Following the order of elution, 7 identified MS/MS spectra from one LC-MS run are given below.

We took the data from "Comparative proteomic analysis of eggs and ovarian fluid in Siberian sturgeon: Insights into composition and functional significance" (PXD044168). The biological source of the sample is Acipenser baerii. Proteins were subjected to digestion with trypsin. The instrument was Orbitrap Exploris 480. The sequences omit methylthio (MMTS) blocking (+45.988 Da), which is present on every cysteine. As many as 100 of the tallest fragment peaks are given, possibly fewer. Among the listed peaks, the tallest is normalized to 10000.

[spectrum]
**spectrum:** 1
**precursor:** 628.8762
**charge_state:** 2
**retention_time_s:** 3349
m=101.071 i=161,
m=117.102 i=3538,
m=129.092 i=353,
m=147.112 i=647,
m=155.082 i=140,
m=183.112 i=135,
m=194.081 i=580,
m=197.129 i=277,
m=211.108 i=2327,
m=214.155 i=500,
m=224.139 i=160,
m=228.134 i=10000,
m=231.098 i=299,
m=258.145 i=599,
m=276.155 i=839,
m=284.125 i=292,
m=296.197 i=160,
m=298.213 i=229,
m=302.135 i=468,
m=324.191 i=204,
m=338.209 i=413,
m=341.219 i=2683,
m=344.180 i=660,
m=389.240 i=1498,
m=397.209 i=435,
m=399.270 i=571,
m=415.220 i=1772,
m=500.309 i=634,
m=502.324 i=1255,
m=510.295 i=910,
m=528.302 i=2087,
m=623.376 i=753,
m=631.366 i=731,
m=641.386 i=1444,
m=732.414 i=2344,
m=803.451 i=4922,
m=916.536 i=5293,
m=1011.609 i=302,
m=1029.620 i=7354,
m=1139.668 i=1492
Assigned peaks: 101.071 imm. Q | 147.112 y1 | 211.108 b2-NH3 | 228.134 b2 | 231.098 int(TE) | 258.145 y2-H2O | 276.155 y2 | 284.125 int(ATE-H2O) | 298.213 int(LLA) | 302.135 int(ATE) | 324.191 b3-NH3 | 341.219 b3 | 344.180 int(TEI) | 389.240 y3 | 415.220 int(LATE) | 502.324 y4 | 631.366 y5 | 732.414 y6 | 803.451 y7 | 916.536 y8 | 1011.609 y9-H2O | 1029.620 y9 | 1139.668 y10-H2O
Peptide: VQLLATEIIEK
ID confidence: 99%
Close rivals: none

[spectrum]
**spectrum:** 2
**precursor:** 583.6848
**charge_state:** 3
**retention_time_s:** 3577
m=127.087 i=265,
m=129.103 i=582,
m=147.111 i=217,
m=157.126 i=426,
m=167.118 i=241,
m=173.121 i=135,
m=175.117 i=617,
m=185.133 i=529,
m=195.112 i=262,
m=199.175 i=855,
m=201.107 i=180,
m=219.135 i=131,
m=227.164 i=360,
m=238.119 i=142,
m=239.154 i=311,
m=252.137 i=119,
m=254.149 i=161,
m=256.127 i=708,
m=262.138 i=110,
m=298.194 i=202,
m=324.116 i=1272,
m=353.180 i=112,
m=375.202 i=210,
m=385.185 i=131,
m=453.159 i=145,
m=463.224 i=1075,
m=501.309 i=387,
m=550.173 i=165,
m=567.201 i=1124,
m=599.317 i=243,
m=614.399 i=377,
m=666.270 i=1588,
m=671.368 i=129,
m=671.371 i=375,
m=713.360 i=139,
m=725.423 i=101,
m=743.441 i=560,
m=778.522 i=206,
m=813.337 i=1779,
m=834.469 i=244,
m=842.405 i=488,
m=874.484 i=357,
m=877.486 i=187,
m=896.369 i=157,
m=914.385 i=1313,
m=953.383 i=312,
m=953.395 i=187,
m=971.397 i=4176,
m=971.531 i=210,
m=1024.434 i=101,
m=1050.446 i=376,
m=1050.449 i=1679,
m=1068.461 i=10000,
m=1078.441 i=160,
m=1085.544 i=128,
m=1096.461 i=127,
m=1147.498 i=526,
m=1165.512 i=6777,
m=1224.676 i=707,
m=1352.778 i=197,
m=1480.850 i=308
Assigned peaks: 167.118 b2-H2O | 175.117 y1 | 501.309 y4 | 614.399 y5 | 725.423 y6-H2O | 743.441 y6 | 778.522 b8 | 874.484 y7 | 971.531 y8 | 1224.676 y11 | 1352.778 y12
Peptide: IAIVKPGVPMEIVLNR
ID confidence: 90%
Close rivals: none

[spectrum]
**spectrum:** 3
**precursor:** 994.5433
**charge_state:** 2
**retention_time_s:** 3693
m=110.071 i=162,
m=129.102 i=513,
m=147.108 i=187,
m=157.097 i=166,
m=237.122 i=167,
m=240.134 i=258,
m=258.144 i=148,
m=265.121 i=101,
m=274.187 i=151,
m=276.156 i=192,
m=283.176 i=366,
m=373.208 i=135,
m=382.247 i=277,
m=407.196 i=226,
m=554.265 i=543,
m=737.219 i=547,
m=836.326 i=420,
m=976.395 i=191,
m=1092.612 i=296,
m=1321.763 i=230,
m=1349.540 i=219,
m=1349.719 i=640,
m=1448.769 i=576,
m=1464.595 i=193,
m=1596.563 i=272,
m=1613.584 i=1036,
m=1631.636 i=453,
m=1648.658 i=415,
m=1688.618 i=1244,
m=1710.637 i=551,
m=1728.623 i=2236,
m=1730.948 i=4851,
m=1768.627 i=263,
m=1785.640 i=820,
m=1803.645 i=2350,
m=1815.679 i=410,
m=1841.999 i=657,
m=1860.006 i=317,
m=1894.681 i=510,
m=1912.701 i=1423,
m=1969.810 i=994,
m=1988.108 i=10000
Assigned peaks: 129.102 y1-H2O | 240.134 b2-H2O | 258.144 b2 | 276.156 y2 | 283.176 int(PGK) | 382.247 int(PGKV) | 407.196 y3 | 554.265 y4 | 1092.612 y9 | 1321.763 b12 | 1349.719 y11 | 1448.769 y12 | 1730.948 y15 | 1841.999 b16 | 1860.006 y16
Peptide: KEPGKVQEIALQIFMEK
ID confidence: 99%
Close rivals: none

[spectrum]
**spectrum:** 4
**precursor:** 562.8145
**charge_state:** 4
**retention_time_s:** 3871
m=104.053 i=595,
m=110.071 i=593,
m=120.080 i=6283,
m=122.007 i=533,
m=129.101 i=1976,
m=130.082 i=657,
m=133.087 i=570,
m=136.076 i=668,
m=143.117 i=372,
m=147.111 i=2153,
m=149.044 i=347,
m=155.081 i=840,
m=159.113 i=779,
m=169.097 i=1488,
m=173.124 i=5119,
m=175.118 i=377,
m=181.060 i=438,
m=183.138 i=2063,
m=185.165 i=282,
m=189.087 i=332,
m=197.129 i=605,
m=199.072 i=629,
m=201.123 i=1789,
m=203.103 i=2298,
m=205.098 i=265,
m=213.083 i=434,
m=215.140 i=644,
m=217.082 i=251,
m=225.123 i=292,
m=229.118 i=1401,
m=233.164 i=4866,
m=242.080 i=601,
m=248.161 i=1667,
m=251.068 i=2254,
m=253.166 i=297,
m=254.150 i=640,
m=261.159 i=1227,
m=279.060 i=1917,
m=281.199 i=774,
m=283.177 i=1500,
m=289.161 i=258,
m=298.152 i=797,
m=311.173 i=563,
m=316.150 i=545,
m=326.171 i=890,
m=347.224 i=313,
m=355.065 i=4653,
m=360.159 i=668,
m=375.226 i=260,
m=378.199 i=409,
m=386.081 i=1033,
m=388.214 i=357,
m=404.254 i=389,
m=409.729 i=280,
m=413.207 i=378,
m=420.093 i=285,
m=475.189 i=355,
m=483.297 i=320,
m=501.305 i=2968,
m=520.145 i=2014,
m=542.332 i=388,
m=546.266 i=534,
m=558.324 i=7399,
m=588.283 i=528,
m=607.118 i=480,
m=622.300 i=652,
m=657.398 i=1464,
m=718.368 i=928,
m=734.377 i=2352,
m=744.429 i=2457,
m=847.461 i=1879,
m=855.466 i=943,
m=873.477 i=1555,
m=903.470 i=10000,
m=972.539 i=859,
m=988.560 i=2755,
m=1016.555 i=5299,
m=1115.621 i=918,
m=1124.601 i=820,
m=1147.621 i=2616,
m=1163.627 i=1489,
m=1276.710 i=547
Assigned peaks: 110.071 imm. H | 120.080 imm. F | 129.101 y1-H2O | 147.111 y1 | 233.164 a2 | 248.161 y2 | 254.150 int(VGP) | 261.159 b2 | 311.173 int(VGPG) | 316.150 int(VES) | 347.224 y3 | 404.254 y4 | 483.297 y5-H2O | 501.305 y5 | 542.332 b5 | 558.324 y6 | 657.398 y7 | 744.429 y8 | 855.466 y9-H2O | 873.477 y9 | 972.539 y10 | 1163.627 b12 | 1276.710 b13
Peptide: LFPAILGHEGAGIVESVGPGVTK
ID confidence: 99%
Close rivals: none

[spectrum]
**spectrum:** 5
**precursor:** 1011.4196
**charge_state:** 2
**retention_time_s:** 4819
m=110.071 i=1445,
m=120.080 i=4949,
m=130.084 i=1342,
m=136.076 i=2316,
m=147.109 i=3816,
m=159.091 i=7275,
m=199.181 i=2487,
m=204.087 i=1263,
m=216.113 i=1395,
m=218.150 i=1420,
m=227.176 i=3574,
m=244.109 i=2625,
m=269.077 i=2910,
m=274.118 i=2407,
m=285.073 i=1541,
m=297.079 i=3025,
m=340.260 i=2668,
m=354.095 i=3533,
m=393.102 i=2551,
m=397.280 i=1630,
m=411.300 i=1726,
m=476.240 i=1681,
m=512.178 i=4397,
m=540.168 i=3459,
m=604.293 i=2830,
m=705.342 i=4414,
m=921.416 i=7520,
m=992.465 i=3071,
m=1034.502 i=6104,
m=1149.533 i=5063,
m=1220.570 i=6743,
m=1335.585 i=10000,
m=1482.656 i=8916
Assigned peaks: 120.080 imm. F | 130.084 y1-NH3 | 159.091 imm. W | 216.113 int(GW-CO) | 218.150 y2 | 244.109 int(GW) | 269.077 a2 | 354.095 b3 | 393.102 int(CGW) | 476.240 y4 | 512.178 a4 | 540.168 b4 | 604.293 y6 | 705.342 y7 | 921.416 y9 | 1034.502 y10 | 1149.533 y11 | 1220.570 y12 | 1335.585 y13 | 1482.656 y14
Peptide: FCGWFDADLSETGAEEAK
ID confidence: 99%
Close rivals: none

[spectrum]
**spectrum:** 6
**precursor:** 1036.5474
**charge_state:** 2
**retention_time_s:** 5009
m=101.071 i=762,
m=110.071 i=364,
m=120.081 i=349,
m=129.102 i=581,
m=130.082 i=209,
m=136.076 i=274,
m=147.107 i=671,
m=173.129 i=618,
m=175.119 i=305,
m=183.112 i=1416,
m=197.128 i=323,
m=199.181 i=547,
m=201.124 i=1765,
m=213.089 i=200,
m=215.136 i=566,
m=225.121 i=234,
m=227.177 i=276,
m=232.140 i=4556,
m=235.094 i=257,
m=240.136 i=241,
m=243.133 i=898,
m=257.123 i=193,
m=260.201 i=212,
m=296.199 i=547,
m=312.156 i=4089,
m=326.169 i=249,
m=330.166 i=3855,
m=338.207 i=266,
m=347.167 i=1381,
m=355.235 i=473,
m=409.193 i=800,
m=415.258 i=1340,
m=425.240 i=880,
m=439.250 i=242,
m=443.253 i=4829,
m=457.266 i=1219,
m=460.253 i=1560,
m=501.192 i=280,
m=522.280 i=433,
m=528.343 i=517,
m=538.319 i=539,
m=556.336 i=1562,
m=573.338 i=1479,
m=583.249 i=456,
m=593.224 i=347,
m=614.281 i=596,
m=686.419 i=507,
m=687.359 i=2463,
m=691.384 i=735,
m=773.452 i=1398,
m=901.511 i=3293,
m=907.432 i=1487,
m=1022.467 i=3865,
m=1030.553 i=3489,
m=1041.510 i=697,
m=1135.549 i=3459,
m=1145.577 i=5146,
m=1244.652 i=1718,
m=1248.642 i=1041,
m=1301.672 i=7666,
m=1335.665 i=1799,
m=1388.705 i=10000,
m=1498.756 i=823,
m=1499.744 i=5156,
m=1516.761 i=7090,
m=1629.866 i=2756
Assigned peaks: 101.071 imm. Q | 173.129 a2 | 175.119 y1 | 183.112 b2-H2O | 199.181 int(LI-CO) | 201.124 b2 | 225.121 int(EL-H2O) | 227.177 int(LI) | 232.140 y2 | 243.133 int(EL) | 312.156 b3-H2O | 330.166 b3 | 347.167 y3 | 355.235 int(LIQ) | 415.258 a4 | 425.240 b4-H2O | 443.253 b4 | 457.266 int(TELI) | 460.253 y4 | 528.343 a5 | 538.319 b5-H2O | 556.336 b5 | 573.338 y5 | 686.419 y6 | 773.452 y7 | 901.511 y9 | 1030.553 y10 | 1145.577 y11 | 1244.652 y12 | 1301.672 y13 | 1388.705 y14 | 1498.756 y15-H2O | 1516.761 y15
Peptide: VTELIQSGVDEGASLLLDGR
ID confidence: 99%
Close rivals: none

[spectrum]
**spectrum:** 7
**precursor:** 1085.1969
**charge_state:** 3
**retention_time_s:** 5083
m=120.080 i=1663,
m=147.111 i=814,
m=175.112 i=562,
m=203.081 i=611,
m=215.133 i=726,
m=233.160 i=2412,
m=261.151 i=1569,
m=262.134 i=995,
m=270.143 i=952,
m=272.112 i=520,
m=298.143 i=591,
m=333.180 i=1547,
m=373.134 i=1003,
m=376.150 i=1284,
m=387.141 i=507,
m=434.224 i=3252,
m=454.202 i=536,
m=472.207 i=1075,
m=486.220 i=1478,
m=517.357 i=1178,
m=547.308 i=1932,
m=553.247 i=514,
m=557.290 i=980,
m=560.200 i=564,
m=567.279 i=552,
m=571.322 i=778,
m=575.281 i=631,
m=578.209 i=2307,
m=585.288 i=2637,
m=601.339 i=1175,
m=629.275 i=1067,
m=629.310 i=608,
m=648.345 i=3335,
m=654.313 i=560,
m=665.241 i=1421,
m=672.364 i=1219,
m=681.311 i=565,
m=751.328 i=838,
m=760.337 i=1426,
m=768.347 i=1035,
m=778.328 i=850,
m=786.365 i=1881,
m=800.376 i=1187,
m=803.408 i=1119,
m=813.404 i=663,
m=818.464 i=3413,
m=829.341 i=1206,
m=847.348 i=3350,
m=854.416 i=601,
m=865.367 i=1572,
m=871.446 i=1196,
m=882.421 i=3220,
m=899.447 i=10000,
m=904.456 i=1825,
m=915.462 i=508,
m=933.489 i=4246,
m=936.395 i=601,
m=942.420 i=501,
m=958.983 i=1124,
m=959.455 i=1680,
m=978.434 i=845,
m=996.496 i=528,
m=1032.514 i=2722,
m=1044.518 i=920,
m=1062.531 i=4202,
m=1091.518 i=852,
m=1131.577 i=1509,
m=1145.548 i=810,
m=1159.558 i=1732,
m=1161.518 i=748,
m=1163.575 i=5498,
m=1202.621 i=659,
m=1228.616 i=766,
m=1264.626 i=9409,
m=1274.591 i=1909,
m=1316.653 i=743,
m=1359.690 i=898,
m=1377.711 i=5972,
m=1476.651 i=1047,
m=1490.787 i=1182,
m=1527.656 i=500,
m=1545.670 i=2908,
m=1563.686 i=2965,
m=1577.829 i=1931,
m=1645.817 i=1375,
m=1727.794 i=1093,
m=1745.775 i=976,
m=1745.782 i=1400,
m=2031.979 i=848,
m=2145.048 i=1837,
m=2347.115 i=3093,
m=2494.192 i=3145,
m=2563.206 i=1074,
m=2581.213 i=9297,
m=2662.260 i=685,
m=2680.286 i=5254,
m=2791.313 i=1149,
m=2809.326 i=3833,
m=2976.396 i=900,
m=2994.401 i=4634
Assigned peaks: 120.080 imm. F | 557.290 y10-H2O^2 | 571.322 y5 | 575.281 b5 | 672.364 y6 | 803.408 y7 | 904.456 y8 | 1032.514 y9 | 1131.577 y10 | 1202.621 y11 | 1316.653 y12 | 1645.817 y15 | 2563.206 y23-NH3 | 2662.260 y24-NH3 | 2791.313 y25-NH3 | 2976.396 y27-NH3
Peptide: LFGQEVSFSDIDRNSIENAVQTMTGPLER
ID confidence: 90%
Close rivals: none